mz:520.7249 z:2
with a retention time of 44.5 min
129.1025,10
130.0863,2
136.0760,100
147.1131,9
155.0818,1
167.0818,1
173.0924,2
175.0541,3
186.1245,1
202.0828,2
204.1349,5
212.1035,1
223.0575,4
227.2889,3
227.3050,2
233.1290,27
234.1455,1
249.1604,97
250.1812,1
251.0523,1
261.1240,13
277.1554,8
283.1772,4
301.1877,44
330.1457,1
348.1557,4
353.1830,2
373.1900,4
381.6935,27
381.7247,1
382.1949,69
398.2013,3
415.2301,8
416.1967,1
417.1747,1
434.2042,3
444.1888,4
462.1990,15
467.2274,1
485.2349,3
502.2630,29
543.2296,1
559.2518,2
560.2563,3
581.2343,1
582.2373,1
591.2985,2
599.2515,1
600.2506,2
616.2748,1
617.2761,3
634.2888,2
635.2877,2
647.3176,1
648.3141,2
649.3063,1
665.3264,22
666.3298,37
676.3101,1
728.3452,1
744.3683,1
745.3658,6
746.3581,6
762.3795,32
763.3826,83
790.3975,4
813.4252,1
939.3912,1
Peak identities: 147.11 -> y1 +K | 234.15 -> y2 +S | 591.30 -> y5 +DLE | 790.40 -> y7 +AQ | 939.39 -> y8 +C[+45.9877] | 251.05 -> b2 +TC[+45.9877] | 129.10 -> y1-18 | 130.09 -> y1-17 | 223.06 -> a2
Sequence: TC[+45.9877]AQDLESK (probable, 90%)
Backbone bonds with an ion: 5 of 8

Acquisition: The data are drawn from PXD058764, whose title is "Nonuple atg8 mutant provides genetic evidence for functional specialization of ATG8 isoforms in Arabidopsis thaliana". Biological source: Arabidopsis thaliana. Proteolysis was carried out with trypsin. Fragment spectra were generated by HCD and measured on Orbitrap Exploris 480.